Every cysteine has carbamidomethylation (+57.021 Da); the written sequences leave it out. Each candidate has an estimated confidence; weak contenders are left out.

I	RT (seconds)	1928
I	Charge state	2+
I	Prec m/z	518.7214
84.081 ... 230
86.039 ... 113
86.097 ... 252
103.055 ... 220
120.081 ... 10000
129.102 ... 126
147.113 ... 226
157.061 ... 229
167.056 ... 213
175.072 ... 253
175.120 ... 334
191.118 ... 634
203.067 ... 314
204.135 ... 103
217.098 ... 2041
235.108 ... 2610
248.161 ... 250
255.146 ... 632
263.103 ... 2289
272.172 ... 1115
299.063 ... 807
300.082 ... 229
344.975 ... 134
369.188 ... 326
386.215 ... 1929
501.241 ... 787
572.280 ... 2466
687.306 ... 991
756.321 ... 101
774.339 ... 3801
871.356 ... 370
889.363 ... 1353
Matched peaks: 175.12 (y1) | 272.17 (y2) | 386.22 (y3) | 501.24 (y4) | 572.28 (y5) | 687.31 (y6) | 774.34 (y7) | 889.36 (y8) | 263.10 (b2) | 255.15 (y2-17) | 369.19 (y3-17) | 756.32 (y7-18) | 871.36 (y8-18) | 235.11 (a2) | 175.07 (internal DS-28) | 203.07 (internal DS) | 120.08 (imm(F))
First choice: FDSDADNPR
Assignment confidence: 99%
Other contenders: none
Chemical formula: C42H61N13O18 | Theoretical neutral mass: 1035.4258 Da | Intensity explained: 84% | Bond coverage: 8 of 8 | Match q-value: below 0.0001 | Order not shown by the fragments: none

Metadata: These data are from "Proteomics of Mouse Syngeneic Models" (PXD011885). Organism of origin: Mus musculus. Recorded for this sample: strain: RENCA; tumor type: renal cancer; extract: membrane-enriched fraction. Cleavage enzyme: trypsin. MS/MS on Q Exactive, fragmentation by HCD.